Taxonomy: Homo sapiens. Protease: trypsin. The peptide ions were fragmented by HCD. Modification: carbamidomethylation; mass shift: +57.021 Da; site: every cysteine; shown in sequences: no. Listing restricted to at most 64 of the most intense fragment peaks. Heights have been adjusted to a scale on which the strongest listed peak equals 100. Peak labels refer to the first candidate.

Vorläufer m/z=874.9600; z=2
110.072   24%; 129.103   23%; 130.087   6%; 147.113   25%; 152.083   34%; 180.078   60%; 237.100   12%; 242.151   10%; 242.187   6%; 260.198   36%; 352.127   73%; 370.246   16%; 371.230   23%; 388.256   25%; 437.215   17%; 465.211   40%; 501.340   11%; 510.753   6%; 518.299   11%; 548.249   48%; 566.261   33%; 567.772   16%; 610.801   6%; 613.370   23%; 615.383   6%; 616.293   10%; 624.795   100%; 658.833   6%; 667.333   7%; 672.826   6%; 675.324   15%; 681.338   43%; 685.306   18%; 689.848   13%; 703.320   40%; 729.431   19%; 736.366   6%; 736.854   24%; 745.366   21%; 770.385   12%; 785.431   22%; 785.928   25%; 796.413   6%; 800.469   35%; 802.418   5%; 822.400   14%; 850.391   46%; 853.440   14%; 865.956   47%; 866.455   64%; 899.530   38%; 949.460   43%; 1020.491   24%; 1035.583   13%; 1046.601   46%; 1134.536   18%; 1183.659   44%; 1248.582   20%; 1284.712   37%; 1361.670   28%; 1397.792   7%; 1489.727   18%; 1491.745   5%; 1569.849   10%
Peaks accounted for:
imm. H	110.07
y1-H2O+	129.10
y1-NH3+	130.09
y1+	147.11
a1+	152.08
b1+	180.08
b2+	237.10
int LQ	242.15
y2-H2O+	242.19
y2+	260.20
b3+	352.13
y3-H2O+	370.25
y3-NH3+	371.23
y3+	388.26
a4+	437.22
b4+	465.21
y4+	501.34
b9++	510.75
b5-H2O+	548.25
b5+	566.26
b10++	567.77
y5+	615.38
b11++	624.80
b12-NH3++	672.83
a6+	675.32
b12++	681.34
b6-H2O+	685.31
b6+	703.32
y6+	729.43
b13-H2O++	736.37
b13-NH3++	736.85
b13++	745.37
y14++	785.43
y14++ iso1	785.93
y7+	800.47
b7+	850.39
prec-H2O++	865.96
prec-NH3++	866.46
y8+	899.53
b8+	949.46
b9+	1020.49
y9+	1046.60
b10+	1134.54
y10+	1183.66
b11+	1248.58
y11+	1284.71
b12+	1361.67
y12+	1397.79
b13+	1489.73
y14+	1569.85
Assignment: (ac)-HGDLTHFVANNLQLK (confidence 0.99)
Mods: acetylation on the N-terminus | Error: +2.8 ppm | Matched intensity: 91% | Bonds covered: 14 of 14 | Protein match: BLOC-1-related complex subunit 6 (BORCS6, Q96GS4) | Taxon: Homo sapiens | Observed mass: 1747.905 Da